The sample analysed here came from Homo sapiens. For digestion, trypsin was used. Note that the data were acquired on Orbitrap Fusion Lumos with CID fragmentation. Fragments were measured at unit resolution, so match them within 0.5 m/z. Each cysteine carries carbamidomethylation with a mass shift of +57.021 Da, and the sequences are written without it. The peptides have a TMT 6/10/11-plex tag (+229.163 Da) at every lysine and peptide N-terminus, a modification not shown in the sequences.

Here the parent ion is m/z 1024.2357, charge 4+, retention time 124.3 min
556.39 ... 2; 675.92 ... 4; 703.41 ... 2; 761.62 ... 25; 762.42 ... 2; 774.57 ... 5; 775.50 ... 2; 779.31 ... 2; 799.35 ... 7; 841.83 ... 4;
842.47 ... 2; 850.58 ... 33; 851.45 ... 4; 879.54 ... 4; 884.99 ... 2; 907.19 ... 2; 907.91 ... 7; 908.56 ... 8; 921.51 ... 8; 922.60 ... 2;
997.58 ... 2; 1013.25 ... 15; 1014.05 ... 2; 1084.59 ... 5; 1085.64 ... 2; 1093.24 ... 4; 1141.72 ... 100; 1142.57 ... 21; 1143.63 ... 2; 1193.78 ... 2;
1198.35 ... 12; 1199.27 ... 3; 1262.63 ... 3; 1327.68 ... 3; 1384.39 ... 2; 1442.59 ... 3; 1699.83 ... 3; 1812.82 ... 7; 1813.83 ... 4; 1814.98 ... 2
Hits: {"TPQFAFYNEDQELPCPLGPGECYELHVHCK": 0.99}
Modifications: only the fixed ones; Calculated monoisotopic mass: 4092.9214 Da; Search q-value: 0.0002; Protein's organism: Homo sapiens; Neutral mass: 4092.914 Da
Matched peaks: 556.39 [b3+]; 675.92 [y15+++]; 703.41 [b4+]; 761.62 [y17+++]; 774.57 [b5+]; 775.50 [b5+ iso1]; 799.35 [y18+++]; 850.58 [b12++]; 879.54 [y12++]; 907.91 [y13++]; 921.51 [b6+]; 922.60 [b6+ iso1]; 1013.25 [y15++]; 1084.59 [b7+]; 1085.64 [b7+ iso1]; 1093.24 [y16++]; 1141.72 [y17++]; 1198.35 [y18++]; 1262.63 [y19++]; 1327.68 [b9+]; 1442.59 [b10+]; 1699.83 [b12+]; 1812.82 [b13+]; 1813.83 [b13+ iso1]